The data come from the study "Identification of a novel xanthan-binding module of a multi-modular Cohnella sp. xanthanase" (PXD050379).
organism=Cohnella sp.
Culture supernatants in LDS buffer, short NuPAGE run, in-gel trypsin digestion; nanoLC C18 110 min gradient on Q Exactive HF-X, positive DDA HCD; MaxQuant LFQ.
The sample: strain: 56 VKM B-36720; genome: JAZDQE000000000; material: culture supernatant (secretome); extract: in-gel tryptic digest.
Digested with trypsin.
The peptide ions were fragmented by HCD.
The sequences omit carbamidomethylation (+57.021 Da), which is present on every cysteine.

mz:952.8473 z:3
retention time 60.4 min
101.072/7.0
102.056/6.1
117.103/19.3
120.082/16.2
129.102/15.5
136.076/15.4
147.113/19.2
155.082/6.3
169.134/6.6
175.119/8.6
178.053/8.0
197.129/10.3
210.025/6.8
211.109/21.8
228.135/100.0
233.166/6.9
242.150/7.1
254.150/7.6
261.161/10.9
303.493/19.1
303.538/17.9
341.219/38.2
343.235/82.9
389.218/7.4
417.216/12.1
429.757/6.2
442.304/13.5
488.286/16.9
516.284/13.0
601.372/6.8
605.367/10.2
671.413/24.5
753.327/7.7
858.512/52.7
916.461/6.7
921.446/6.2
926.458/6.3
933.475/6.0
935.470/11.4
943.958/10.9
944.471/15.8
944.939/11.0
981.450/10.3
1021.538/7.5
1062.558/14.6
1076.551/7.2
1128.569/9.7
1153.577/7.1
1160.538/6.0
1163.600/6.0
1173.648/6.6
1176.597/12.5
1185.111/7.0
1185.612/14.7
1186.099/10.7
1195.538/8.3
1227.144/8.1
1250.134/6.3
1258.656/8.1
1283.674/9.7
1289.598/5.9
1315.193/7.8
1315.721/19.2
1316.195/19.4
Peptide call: VQLFLSQPLHVAEAFNGM(ox)PGVYVPVK - 90%
Molecular formula: C134H206N32O35S
Share of listed intensity explained: 66%
Source protein: ATP synthase subunit beta (atpD, A0ABT6TWT1)
Residues: 401-426
Precursor neutral mass: 2855.520 Da
Residues whose order the peaks leave open: V1-Q2, S6-F15, G17-M18, P19-V21, P24-V25
Fragment matches:
- 228.135: b2
- 343.235: y3
- 858.512: y8
- 341.219: b3
- 211.109: b2-NH3
- 147.113: y1
- 488.286: b4
- 120.082: imm(F)
- 129.102: y1-H2O
- 136.076: imm(Y)
- 1185.612: y22²⁺ M+1
- 1062.558: y10
- 442.304: y4
- 516.284: PGVYV internal
- 1176.597: y11
- 417.216: PGVY internal
- 261.161: LF internal
- 197.129: VP internal
- 605.367: y5
- 1128.569: y21²⁺
- 1258.656: y23²⁺
- 1315.193: y24²⁺
- 254.150: PGV internal
- 389.218: QLF internal
- 1076.551: y20-NH3²⁺
- 242.150: QL internal
- 101.072: imm(Q)
- 1185.111: y22²⁺
- 233.166: LF-CO internal
- 601.372: b5
- 169.134: VP-CO internal
- 1250.134: y23-NH3²⁺
- 155.082: PG internal
- 429.757: y8²⁺
- 102.056: imm(E)